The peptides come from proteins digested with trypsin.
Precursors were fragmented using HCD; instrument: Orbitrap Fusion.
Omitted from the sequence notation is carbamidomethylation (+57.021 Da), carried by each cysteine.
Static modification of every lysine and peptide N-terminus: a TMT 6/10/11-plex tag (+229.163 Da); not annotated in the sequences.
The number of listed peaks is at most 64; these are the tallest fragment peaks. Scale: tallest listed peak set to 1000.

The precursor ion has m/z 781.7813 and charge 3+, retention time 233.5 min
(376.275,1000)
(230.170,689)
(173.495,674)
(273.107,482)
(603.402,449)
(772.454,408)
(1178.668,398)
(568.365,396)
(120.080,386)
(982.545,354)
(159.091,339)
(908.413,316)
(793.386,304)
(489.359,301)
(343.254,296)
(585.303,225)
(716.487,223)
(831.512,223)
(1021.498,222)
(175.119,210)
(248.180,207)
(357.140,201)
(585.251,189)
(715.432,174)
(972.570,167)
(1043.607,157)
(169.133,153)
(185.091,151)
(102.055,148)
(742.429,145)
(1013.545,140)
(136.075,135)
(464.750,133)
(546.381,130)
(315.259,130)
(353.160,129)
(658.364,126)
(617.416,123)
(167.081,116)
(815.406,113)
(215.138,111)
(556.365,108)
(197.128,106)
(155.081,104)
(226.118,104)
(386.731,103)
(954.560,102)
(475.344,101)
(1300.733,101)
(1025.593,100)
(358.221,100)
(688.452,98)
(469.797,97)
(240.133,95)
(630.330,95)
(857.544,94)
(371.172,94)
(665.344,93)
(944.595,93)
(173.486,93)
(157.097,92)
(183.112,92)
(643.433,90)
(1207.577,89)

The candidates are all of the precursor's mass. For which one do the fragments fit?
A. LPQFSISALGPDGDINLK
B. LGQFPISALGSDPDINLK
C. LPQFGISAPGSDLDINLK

C fits best. Counting the matched b and y ions gives 8 for A, 10 for B and 13 for C.

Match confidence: 99%
Fragment assignments:
y1	376.275
tag ion	230.170
y3	603.402
b5	772.454
b3	568.365
F immonium	120.080
y2	489.359
b1	343.254
y4	716.487
y5	831.512
int PGSD	357.140
int PGSDLD	585.251
b4	715.432
b7	972.570
b8	1043.607
a1	315.259
int APG	226.118
b7-H2O	954.560
y10	1300.733
b8-H2O	1025.593
y6	944.595